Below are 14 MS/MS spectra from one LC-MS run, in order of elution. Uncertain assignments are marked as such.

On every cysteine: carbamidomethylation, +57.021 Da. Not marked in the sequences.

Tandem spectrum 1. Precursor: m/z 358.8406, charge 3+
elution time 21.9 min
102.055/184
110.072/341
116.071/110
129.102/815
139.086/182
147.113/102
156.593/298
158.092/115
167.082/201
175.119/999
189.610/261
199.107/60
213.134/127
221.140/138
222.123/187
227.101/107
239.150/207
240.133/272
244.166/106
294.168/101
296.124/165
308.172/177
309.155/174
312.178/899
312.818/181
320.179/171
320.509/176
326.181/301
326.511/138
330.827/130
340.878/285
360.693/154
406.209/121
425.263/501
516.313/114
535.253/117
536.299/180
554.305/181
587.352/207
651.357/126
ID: QKS[+79.9663]PEIHR
Probability correct: 99%
Alternatives: none in contention
Explained intensity: 55%
Source protein: Bcl-2-associated transcription factor 1 (BCLAF1, Q9NYF8)
Species: Homo sapiens
Fragment annotation:
* 175.119 = y1
* 312.178 = y2
* 156.593 = y2++
* 425.263 = y3
* 213.134 = y3++
* 554.305 = y4
* 651.357 = y5
* 326.181 = y5++
* 158.092 = y1-NH3
* 294.168 = y2-H2O
* 536.299 = y4-H2O
* 360.693 = y6-H3PO4++
* 239.150 = b2-H2O
* 240.133 = b2-NH3
* 199.107 = internal PE-CO
* 227.101 = internal PE
* 102.055 = imm(E)
* 110.072 = imm(H)

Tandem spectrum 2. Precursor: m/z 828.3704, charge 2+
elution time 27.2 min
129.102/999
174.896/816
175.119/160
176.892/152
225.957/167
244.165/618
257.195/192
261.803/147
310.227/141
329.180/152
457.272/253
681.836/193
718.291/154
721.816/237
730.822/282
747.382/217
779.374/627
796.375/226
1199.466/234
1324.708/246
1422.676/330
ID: KKAEPSEVDM[+15.9949]NS[+79.9663]PK
Probability correct: 45%
Alternatives: KKAEPS[+79.9663]EVDM[+15.9949]NSPK (15%)
Fragment annotation, taking the likeliest candidate:
* 244.165 = y2
* 1199.466 = y10
* 257.195 = b2
* 457.272 = b4
* 129.102 = y1-H2O
* 310.227 = b3-H2O
* 779.374 = precursor-H3PO4++
* 796.375 = precursor-CH4SO++
* 329.180 = internal KAE

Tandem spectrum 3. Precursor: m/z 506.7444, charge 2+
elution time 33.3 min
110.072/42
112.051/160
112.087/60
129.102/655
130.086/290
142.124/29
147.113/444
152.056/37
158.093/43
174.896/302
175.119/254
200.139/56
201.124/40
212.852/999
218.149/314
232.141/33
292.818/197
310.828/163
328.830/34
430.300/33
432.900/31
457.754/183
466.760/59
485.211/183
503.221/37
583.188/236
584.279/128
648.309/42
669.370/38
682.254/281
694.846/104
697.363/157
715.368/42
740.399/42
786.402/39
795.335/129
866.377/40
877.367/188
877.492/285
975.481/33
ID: S[+79.9663]RSGDVLAK
Probability correct: 55%
Alternatives: SRS[+79.9663]GDVLAK (45%)
Source protein: Proline-rich protein 5 (PRR5, P85299)
Species: Homo sapiens
Fragment annotation, taking the likeliest candidate:
* 147.113 = y1
* 218.149 = y2
* 430.300 = y4
* 583.188 = b5
* 682.254 = b6
* 795.335 = b7
* 866.377 = b8
* 129.102 = y1-H2O
* 130.086 = y1-NH3
* 200.139 = y2-H2O
* 201.124 = y2-NH3
* 485.211 = b5-H3PO4
* 584.279 = b6-H3PO4
* 697.363 = b7-H3PO4
* 457.754 = precursor-H3PO4++
* 112.087 = imm(R-NH3)

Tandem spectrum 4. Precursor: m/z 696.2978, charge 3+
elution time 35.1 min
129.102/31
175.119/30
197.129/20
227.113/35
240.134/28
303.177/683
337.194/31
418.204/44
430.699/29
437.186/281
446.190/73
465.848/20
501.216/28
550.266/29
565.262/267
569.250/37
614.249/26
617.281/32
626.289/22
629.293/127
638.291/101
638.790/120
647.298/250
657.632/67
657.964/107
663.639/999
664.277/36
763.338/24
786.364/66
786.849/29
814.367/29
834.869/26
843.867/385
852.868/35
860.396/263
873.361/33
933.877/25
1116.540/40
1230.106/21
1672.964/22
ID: SRS[+79.9663]CREDQKPVMDDQR
Probability correct: 80%
Alternatives: S[+79.9663]RSCREDQKPVMDDQR (20%)
Source protein: HLA class II histocompatibility antigen gamma chain (CD74, P04233)
Species: Homo sapiens
Fragment annotation, taking the likeliest candidate:
* 175.119 = y1
* 303.177 = y2
* 418.204 = y3
* 664.277 = y5
* 763.338 = y6
* 860.396 = y7
* 430.699 = y7++
* 1116.540 = y9
* 614.249 = b9++
* 550.266 = y9-NH3++
* 227.113 = b2-NH3
* 629.293 = b5-H3PO4
* 873.361 = b7-H3PO4
* 437.186 = b7-H3PO4++
* 501.216 = b8-H3PO4++
* 565.262 = b9-H3PO4++
* 786.364 = b13-H3PO4++
* 843.867 = b14-H3PO4++
* 663.639 = precursor-H3PO4+++
* 197.129 = internal PV

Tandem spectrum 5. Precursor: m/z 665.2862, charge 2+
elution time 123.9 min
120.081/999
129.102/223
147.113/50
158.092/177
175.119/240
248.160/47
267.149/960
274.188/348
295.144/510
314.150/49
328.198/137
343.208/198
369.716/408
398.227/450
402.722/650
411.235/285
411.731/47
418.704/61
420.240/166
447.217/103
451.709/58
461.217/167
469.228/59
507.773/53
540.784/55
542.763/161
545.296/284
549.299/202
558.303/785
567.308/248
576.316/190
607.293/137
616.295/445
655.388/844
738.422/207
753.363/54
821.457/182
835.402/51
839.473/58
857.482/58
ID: FFTT[+79.9663]PSKS[+79.9663]VR
Probability correct: 85%
Alternatives: FFTT[+79.9663]PS[+79.9663]KSVR (10%)
Explained intensity: 50%
Source protein: Ribosomal L1 domain-containing protein 1 (RSL1D1, O76021)
Species: Homo sapiens
Fragment annotation, taking the likeliest candidate:
* 175.119 = y1
* 274.188 = y2
* 753.363 = y6
* 295.144 = b2
* 158.092 = y1-NH3
* 343.208 = y3-H3PO4
* 655.388 = y6-H3PO4
* 328.198 = y6-H3PO4++
* 418.704 = y7-H3PO4++
* 469.228 = y8-H3PO4++
* 542.763 = y9-H3PO4++
* 267.149 = a2
* 616.295 = precursor-H3PO4++
* 120.081 = imm(F)

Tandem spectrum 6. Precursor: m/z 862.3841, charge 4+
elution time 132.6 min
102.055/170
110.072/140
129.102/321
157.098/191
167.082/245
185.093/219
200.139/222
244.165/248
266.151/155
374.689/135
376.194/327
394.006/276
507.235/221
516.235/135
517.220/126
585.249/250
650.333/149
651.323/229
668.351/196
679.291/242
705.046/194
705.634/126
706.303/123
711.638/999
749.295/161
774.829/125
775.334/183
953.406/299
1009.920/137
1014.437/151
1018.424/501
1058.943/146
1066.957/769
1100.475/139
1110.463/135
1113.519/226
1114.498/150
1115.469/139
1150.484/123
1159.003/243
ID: QVQSRS[+79.9663]PPAVPSPPSSTDHSSHFSNFNDNSR
Probability correct: 70%
Alternatives: QVQS[+79.9663]RSPPAVPSPPSSTDHSSHFSNFNDNSR (20%)
Source protein: Probable helicase with zinc finger domain (HELZ, P42694)
Species: Homo sapiens
Fragment annotation, taking the likeliest candidate:
* 376.194 = y3
* 953.406 = y8
* 1100.475 = y9
* 706.303 = y12++
* 774.829 = y13++
* 1018.424 = y18++
* 679.291 = y18+++
* 1066.957 = y19++
* 711.638 = y19+++
* 1110.463 = y20++
* 1159.003 = y21++
* 516.235 = b9++
* 1009.920 = y18-NH3++
* 1150.484 = y21-NH3++
* 668.351 = b6-H3PO4
* 749.295 = b6-NH3
* 1014.437 = b9-NH3
* 507.235 = b9-H2O++
* 1113.519 = b10-NH3
* 200.139 = a2
* 157.098 = internal PS-CO
* 167.082 = internal PS-H2O
* 185.093 = internal PS
* 266.151 = internal PPA
* 585.249 = internal PPSSTD
* 110.072 = imm(H)
* 775.334 = y13++ iso1

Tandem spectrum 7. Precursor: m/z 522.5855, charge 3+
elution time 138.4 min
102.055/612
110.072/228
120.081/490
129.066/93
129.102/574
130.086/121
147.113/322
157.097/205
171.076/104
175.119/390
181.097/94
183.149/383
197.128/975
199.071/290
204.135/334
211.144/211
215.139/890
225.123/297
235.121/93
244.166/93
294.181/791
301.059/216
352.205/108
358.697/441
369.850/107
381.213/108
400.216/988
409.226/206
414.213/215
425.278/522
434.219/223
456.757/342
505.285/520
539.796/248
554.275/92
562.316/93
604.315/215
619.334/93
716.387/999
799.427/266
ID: ELESPLT[+79.9663]PGKVCR
Probability correct: 99%
Alternatives: none in contention
Explained intensity: 50%
Source protein: Zinc finger protein 609 (ZNF609, O15014)
Species: Homo sapiens
Fragment annotation:
* 175.119 = y1
* 434.219 = y3
* 562.316 = y4
* 619.334 = y5
* 716.387 = y6
* 358.697 = y6++
* 554.275 = y9++
* 799.427 = y7-H3PO4
* 400.216 = y7-H3PO4++
* 456.757 = y8-H3PO4++
* 505.285 = y9-H3PO4++
* 225.123 = b2-H2O
* 102.055 = a1
* 215.139 = a2
* 183.149 = internal PL-CO
* 211.144 = internal PL

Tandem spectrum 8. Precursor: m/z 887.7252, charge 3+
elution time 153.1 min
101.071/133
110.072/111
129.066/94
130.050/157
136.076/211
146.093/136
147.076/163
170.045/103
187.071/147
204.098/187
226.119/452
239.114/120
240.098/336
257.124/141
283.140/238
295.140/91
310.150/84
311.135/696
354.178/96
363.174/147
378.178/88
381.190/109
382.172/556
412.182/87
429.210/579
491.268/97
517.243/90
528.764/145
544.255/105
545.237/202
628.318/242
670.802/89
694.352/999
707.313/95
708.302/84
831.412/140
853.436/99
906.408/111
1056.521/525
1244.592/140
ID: QQAAYYAQTS[+79.9663]PQGMPQHPPAPQGQ
Probability correct: 80%
Alternatives: QQAAYYAQT[+79.9663]SPQGMPQHPPAPQGQ (10%)
Source protein: Far upstream element-binding protein 1 (FUBP1, Q96AE4)
Species: Homo sapiens
Fragment annotation, taking the likeliest candidate:
* 147.076 = y1
* 204.098 = y2
* 429.210 = y4
* 694.352 = y7
* 831.412 = y8
* 1056.521 = y10
* 528.764 = y10++
* 1244.592 = y12
* 257.124 = b2
* 129.066 = y1-H2O
* 130.050 = y1-NH3
* 187.071 = y2-NH3
* 412.182 = y4-NH3
* 239.114 = b2-H2O
* 240.098 = b2-NH3
* 310.150 = b3-H2O
* 311.135 = b3-NH3
* 381.190 = b4-H2O
* 382.172 = b4-NH3
* 544.255 = b5-H2O
* 545.237 = b5-NH3
* 707.313 = b6-H2O
* 708.302 = b6-NH3
* 906.408 = b8-H2O
* 101.071 = a1
* 226.119 = internal PQ
* 283.140 = internal PQG
* 354.178 = internal APQG
* 628.318 = internal PQHPPA
* 110.072 = imm(H)
* 136.076 = imm(Y)

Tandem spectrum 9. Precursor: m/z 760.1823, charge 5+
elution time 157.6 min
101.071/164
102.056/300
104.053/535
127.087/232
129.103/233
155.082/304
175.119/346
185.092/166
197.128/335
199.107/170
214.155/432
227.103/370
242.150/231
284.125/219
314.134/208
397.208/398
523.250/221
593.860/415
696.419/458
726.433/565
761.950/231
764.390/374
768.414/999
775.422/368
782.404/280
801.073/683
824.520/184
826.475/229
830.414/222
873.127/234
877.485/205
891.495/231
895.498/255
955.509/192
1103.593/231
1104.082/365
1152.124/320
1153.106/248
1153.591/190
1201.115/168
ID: QLPALDGSLMGPESPPAQEEEAPVS[+79.9663]PHKKPAPQKR
Probability correct: 90%
Alternatives: none in contention
Explained intensity: 78%
Source protein: Protein KRI1 homolog (KRI1, Q8N9T8)
Species: Homo sapiens
Fragment annotation:
* 175.119 = y1
* 696.419 = y6
* 824.520 = y7
* 593.860 = y10++
* 775.422 = y13++
* 1201.115 = y21++
* 801.073 = y21+++
* 242.150 = b2
* 782.404 = b8
* 895.498 = b9
* 726.433 = y13-H3PO4++
* 761.950 = y14-H3PO4++
* 826.475 = y15-H3PO4++
* 955.509 = y17-H3PO4++
* 1103.593 = y20-H3PO4++
* 1152.124 = y21-H3PO4++
* 764.390 = b8-H2O
* 877.485 = b9-H2O
* 101.071 = a1
* 214.155 = a2
* 127.087 = internal GP-CO
* 155.082 = internal GP
* 185.092 = internal SP
* 197.128 = internal PV
* 199.107 = internal PE-CO
* 227.103 = internal PE
* 284.125 = internal GPE
* 314.134 = internal PES
* 397.208 = internal PALD
* 523.250 = internal PPAQE
* 102.056 = imm(E)
* 104.053 = imm(M)

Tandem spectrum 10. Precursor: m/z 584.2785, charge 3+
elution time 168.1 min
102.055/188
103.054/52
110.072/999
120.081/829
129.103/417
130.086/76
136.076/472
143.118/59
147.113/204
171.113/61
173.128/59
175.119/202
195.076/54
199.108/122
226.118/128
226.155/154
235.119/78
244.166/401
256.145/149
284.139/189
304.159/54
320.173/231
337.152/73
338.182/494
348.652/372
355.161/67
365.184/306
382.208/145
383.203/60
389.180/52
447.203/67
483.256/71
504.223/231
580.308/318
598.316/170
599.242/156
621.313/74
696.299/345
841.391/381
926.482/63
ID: SLHPWYGITPTSS[+79.9663]PK
Probability correct: 70%
Alternatives: SLHPWYGITPTS[+79.9663]SPK (15%); SLHPWYGITPT[+79.9663]SSPK (10%)
Source protein: MICAL-like protein 1 (MICALL1, Q8N3F8)
Species: Homo sapiens
Fragment annotation, taking the likeliest candidate:
* 147.113 = y1
* 244.166 = y2
* 599.242 = y5
* 696.299 = y6
* 348.652 = y6++
* 338.182 = b3
* 621.313 = b5
* 841.391 = b7
* 129.103 = y1-H2O
* 130.086 = y1-NH3
* 226.155 = y2-H2O
* 598.316 = y6-H3PO4
* 447.203 = y8-NH3++
* 320.173 = b3-H2O
* 173.128 = a2
* 143.118 = internal GI-CO
* 171.113 = internal GI
* 199.108 = internal TP
* 235.119 = internal HP
* 256.145 = internal PW-CO
* 284.139 = internal PW
* 504.223 = internal PWYG
* 110.072 = imm(H)
* 136.076 = imm(Y)

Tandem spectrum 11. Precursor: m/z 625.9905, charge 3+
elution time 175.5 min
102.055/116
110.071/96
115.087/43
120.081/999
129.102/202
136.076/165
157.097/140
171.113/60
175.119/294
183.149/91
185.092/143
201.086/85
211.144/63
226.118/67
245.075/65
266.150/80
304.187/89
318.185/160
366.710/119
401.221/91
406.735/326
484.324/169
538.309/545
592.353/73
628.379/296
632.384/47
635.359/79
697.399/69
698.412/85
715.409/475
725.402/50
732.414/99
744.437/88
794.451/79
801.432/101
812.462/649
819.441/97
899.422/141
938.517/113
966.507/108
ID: GALRAS[+79.9663]PPSFPSGSPVLR
Probability correct: 99%
Alternatives: none in contention
Explained intensity: 73%
Source protein: Protein FAM117A (FAM117A, Q9C073)
Species: Homo sapiens
Fragment annotation:
* 175.119 = y1
* 484.324 = y4
* 628.379 = y6
* 715.409 = y7
* 812.462 = y8
* 406.735 = y8++
* 697.399 = y7-H2O
* 794.451 = y8-H2O
* 538.309 = b6-H3PO4
* 635.359 = b7-H3PO4
* 318.185 = b7-H3PO4++
* 732.414 = b8-H3PO4
* 366.710 = b8-H3PO4++
* 819.441 = b9-H3PO4
* 899.422 = b9-H2O
* 966.507 = b10-H3PO4
* 157.097 = internal PS-CO
* 185.092 = internal PS
* 120.081 = imm(F)

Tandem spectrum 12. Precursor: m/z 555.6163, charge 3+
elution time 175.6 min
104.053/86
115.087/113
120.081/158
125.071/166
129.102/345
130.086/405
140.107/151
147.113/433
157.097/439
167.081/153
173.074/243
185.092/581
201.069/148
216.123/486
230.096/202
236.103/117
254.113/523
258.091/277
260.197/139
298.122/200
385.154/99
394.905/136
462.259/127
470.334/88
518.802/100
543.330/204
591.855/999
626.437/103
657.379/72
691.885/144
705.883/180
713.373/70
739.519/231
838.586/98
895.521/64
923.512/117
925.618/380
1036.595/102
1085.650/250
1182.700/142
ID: SPS[+79.9663]MPCSVIRPILK
Probability correct: 80%
Alternatives: S[+79.9663]PSMPCSVIRPILK (20%)
Source protein: M-phase inducer phosphatase 2 (CDC25B, P30305)
Species: Homo sapiens
Fragment annotation, taking the likeliest candidate:
* 147.113 = y1
* 260.197 = y2
* 470.334 = y4
* 626.437 = y5
* 739.519 = y6
* 838.586 = y7
* 925.618 = y8
* 1085.650 = y9
* 543.330 = y9++
* 1182.700 = y10
* 591.855 = y10++
* 657.379 = y11++
* 185.092 = b2
* 129.102 = y1-H2O
* 130.086 = y1-NH3
* 691.885 = y12-H3PO4++
* 167.081 = b2-H2O
* 254.113 = b3-H3PO4
* 385.154 = b4-H3PO4
* 157.097 = a2
* 230.096 = internal PC-CO
* 258.091 = internal PC
* 713.373 = internal PCSVIR
* 104.053 = imm(M)

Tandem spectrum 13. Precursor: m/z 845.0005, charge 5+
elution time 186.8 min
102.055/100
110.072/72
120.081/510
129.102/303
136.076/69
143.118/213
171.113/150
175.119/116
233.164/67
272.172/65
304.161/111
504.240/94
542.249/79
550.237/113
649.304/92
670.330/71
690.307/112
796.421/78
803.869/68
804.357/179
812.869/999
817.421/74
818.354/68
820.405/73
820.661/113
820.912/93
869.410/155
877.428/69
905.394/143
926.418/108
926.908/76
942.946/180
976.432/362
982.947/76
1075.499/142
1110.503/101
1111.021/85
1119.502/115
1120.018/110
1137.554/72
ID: AVSPPHLDGPPS[+79.9663]PRS[+79.9663]PVIGSEVFLPNSNHVASGAGEAEER
Probability correct: 75%
Alternatives: none in contention
Fragment annotation:
* 175.119 = y1
* 304.161 = y2
* 504.240 = y4
* 690.307 = y6
* 905.394 = y9
* 976.432 = y10
* 1075.499 = y11
* 812.869 = y16++
* 542.249 = y16+++
* 869.410 = y17++
* 942.946 = y18++
* 171.113 = b2
* 817.421 = b8
* 926.418 = b17++
* 982.947 = b18++
* 1119.502 = b21++
* 803.869 = y16-H2O++
* 804.357 = y16-NH3++
* 1120.018 = y22-H2O++
* 877.428 = b17-H3PO4++
* 1110.503 = b21-H2O++
* 143.118 = a2
* 550.237 = internal PNSNH
* 649.304 = internal PNSNHV
* 102.055 = imm(E)
* 110.072 = imm(H)
* 120.081 = imm(F)

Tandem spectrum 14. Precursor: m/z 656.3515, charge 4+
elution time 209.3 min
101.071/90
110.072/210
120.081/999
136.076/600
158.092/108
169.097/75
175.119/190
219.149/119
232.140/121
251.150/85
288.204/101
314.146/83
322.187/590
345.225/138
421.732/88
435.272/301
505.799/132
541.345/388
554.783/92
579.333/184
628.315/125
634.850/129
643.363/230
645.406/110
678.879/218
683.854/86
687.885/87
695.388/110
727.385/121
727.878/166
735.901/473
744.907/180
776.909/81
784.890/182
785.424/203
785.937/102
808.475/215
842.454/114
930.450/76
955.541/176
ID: IAHIPLYFVNAQFPRFS[+79.9663]PVLGR
Probability correct: 99%
Alternatives: none in contention
Explained intensity: 79%
Source protein: Aladin (AAAS, Q9NRG9)
Species: Homo sapiens
Fragment annotation:
* 175.119 = y1
* 232.140 = y2
* 345.225 = y3
* 541.345 = y5
* 554.783 = y9++
* 628.315 = y10++
* 727.878 = y12++
* 784.890 = y13++
* 322.187 = b3
* 435.272 = b4
* 645.406 = b6
* 808.475 = b7
* 955.541 = b8
* 158.092 = y1-NH3
* 505.799 = y9-H3PO4++
* 579.333 = y10-H3PO4++
* 643.363 = y11-H3PO4++
* 678.879 = y12-H3PO4++
* 735.901 = y13-H3PO4++
* 251.150 = internal HI
* 314.146 = internal NAQ
* 101.071 = imm(Q)
* 110.072 = imm(H)
* 120.081 = imm(F)
* 136.076 = imm(Y)

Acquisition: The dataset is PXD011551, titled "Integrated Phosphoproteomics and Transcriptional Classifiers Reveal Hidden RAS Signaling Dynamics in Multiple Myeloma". Sampled organism(s): Homo sapiens. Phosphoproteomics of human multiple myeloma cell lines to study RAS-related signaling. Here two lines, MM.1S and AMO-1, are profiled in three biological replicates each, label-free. Recorded for this sample: health: multiple myeloma; strain: AMO-1; extract: phosphopeptide enrichment (Fe3+-IMAC). The protease used was trypsin. Fragmentation by HCD; spectra measured on Q Exactive Plus.